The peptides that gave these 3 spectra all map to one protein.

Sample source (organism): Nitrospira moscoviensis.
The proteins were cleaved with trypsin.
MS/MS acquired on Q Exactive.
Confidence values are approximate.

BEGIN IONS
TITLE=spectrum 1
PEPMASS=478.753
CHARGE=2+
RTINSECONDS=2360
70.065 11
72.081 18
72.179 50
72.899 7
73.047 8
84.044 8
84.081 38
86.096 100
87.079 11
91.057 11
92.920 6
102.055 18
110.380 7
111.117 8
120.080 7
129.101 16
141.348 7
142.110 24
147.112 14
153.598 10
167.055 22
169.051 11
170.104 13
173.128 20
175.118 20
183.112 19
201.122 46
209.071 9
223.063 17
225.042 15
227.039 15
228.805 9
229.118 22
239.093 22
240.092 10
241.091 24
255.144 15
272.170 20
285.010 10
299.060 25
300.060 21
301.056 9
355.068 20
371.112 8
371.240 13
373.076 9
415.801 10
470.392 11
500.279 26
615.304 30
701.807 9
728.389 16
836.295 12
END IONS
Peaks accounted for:
ion	m/z
y(1) +R	175.118
y(2) +P	272.170
y(3) +V	371.240
y(4) +E	500.279
y(5) +D	615.304
y(6) +L	728.389
b(2) +EV	229.118
y(2)-17	255.144
a(1)	102.055
a(2)	201.122
imm(P)	70.065
imm(V)	72.081
imm(E-18)	84.044
imm(L/I)	86.096
Peptide call: EVLDEVPR, secure, 99%

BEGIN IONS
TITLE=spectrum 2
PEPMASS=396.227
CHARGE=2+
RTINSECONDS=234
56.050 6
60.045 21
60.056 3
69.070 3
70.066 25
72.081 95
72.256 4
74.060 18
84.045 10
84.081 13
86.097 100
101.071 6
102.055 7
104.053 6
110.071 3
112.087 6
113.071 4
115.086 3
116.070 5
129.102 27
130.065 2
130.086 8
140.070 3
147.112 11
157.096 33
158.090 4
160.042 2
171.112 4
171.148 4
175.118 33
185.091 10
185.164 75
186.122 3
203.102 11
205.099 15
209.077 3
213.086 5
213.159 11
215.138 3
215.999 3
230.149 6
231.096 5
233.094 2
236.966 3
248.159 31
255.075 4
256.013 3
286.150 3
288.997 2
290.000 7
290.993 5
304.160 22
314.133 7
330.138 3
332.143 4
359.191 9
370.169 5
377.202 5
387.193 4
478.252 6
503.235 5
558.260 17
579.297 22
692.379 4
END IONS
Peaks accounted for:
ion	m/z
y(1) +K	147.112
y(2) +T	248.159
y(3) +E	377.202
y(4) +T	478.252
y(5) +T	579.297
y(6) +I	692.379
b(2) +VI	213.159
y(1)-18	129.102
y(1)-17	130.086
y(2)-18	230.149
y(3)-18	359.191
a(2)	185.164
int(TT-18)	185.091
int(TT)	203.102
int(TE-18)	213.086
int(IT)	215.138
int(TE)	231.096
int(TTE-18)	314.133
int(TTE)	332.143
imm(V)	72.081
imm(T)	74.060
imm(E-18)	84.045
imm(K-17)	84.081
imm(L/I)	86.097
imm(E)	102.055
Peptide call: VITTETK, secure, 99%

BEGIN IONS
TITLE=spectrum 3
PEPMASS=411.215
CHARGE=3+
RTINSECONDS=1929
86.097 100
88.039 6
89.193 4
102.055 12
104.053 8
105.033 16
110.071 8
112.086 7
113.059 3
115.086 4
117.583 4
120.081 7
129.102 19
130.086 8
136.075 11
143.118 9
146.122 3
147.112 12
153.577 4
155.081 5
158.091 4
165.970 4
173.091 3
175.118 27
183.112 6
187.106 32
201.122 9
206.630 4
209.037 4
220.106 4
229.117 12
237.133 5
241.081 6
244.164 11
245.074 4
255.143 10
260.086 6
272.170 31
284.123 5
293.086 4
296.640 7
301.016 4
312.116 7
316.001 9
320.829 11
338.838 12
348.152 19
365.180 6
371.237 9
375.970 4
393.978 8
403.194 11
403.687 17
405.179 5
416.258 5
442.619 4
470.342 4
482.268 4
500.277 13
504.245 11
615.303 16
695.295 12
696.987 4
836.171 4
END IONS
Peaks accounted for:
ion	m/z
y(1) +R	175.118
y(2) +P	272.170
y(3) +V	371.237
y(4) +E	500.277
y(5) +D	615.303
b(3) +M[Oxidation]KE	405.179
b(4) +V	504.245
y(1)-17	158.091
y(2)-17	255.143
y(4)-18	482.268
imm(L/I)	86.097
imm(D)	88.039
imm(E)	102.055
imm(M)	104.053
imm(R-17)	112.086
Peptide call: M[Oxidation]KEVLDEVPR, secure, 99%

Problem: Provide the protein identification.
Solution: Pyruvate carboxylase subunit B (pycB, A0A0K2G978).

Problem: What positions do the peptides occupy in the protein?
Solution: MKEVLDEVPR (358-367), EVLDEVPR (360-367), VITTETK (401-407).

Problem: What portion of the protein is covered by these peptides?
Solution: 3% of the sequence (17 out of 651 residues).